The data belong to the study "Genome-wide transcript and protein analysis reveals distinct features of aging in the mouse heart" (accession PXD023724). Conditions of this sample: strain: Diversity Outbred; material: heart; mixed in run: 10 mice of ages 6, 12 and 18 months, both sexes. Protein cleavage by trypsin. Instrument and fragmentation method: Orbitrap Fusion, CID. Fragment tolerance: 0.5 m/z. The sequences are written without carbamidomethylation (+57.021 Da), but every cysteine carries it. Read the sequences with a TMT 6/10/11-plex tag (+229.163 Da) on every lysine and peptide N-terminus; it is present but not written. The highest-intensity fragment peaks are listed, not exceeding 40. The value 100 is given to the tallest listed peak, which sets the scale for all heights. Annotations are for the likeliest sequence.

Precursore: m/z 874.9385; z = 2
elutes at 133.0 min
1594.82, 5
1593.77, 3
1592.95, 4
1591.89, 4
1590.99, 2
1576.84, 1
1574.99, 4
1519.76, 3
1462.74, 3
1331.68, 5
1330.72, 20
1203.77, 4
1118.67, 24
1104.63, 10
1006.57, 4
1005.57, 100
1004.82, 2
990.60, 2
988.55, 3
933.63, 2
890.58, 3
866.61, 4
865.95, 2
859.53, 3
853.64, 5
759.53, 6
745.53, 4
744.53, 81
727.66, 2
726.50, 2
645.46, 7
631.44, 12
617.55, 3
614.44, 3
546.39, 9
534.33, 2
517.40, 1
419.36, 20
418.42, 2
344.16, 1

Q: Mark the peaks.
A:
- y3, 419.36
- y4, 534.33
- y5, 631.44
- y6, 744.53
- y7, 859.53
- y8, 990.60
- y9, 1104.63
- y10, 1203.77
- y12, 1462.74
- b2, 418.42
- b3, 546.39
- b4, 645.46
- b5, 759.53
- b6, 890.58
- b7, 1005.57
- b8, 1118.67
- b10, 1330.72
- b12, 1574.99
- y4-NH3, 517.40
- y5-NH3, 614.44
- y6-H2O, 726.50
- b7-NH3, 988.55
- a4, 617.55
- parent-H2O 2+, 865.95
- y6 iso1, 745.53
- b7 iso1, 1006.57

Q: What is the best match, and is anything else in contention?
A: GMQVNMDIPDMLR
Est. probability: 0.99

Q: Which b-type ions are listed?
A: b2, b3, b4, b5, b6, b7, b8, b10 and b12.

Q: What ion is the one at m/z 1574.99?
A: Ion: b12. m/z: 1574.99. Corresponds to the first 12 residues (GMQVNMDIPDML), charge 1+.